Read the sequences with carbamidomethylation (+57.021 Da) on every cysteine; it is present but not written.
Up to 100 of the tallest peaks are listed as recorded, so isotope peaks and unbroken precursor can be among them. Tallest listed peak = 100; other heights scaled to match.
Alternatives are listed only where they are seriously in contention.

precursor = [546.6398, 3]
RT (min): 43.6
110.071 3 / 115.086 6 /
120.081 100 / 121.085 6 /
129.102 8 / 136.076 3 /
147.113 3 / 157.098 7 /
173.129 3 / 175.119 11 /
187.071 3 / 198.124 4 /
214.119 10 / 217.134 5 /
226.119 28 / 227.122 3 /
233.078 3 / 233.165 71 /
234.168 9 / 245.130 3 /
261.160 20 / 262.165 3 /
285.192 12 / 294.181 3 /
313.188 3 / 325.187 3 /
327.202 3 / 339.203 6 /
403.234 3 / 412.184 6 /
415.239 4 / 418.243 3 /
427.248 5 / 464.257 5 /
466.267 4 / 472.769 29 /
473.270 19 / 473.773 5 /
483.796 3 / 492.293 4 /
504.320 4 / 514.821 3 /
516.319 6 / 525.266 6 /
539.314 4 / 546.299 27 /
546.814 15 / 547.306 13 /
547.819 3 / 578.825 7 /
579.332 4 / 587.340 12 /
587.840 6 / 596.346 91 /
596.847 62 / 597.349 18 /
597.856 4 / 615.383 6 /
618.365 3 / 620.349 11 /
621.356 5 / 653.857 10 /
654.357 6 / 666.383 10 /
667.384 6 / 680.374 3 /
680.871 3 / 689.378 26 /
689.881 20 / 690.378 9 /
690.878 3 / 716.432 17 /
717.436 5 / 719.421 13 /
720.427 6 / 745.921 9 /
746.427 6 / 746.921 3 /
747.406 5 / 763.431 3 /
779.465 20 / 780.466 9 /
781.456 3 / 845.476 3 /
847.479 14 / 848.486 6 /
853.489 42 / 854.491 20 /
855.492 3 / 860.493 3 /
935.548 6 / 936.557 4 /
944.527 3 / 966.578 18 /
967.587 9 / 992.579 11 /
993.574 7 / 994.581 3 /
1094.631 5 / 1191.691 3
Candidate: FLADPQIHTVLVER
Probability: 99%
Modified residues: none
Precursor error: +2.4 ppm
Share of listed intensity explained: 65%
Bonds covered: 12 of 13
Observed mass: 1636.898 Da
Peaks accounted for:
175.12	y1
403.23	y3
516.32	y4
615.38	y5
716.43	y6
853.49	y7
427.25	y7²⁺
966.58	y8
483.80	y8²⁺
1094.63	y9
1191.69	y10
596.35	y10²⁺
653.86	y11²⁺
689.38	y12²⁺
745.92	y13²⁺
261.16	b2
418.24	y7-H2O²⁺
539.31	y9-NH3²⁺
587.34	y10-H2O²⁺
680.37	y12-H2O²⁺
233.17	a2
187.07	internal-AD
198.12	internal-PQ-CO
226.12	internal-PQ
339.20	internal-PQI
412.18	internal-ADPQ
110.07	immonium H
120.08	immonium F
121.09	immonium F M+1
227.12	internal-PQ M+1
234.17	a2 M+1
262.17	b2 M+1
587.84	y10-H2O²⁺ M+1
596.85	y10²⁺ M+1
597.35	y10²⁺ M+2
597.86	y10²⁺ M+3
654.36	y11²⁺ M+1
680.87	y12-H2O²⁺ M+1
689.88	y12²⁺ M+1
690.38	y12²⁺ M+2
690.88	y12²⁺ M+3
717.44	y6 M+1
746.43	y13²⁺ M+1
854.49	y7 M+1
855.49	y7 M+2
967.59	y8 M+1
Likely co-fragmented peptide: VGGVLTVTAFK/2 at m/z 546.33, with y1 147.11, b2 157.10, b3 214.12, y2 294.18, b4 313.19, y4 466.27, y6 666.38, y7 779.47, y10 992.58

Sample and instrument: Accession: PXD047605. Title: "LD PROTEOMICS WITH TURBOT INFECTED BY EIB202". Sample organism: Scophthalmus maximus. Recorded for this sample: material: liver lipid droplets; time: 48 hours post-injection; treatment: PBS injection (control). Proteolysis was carried out with trypsin. Acquired on Q Exactive HF with HCD.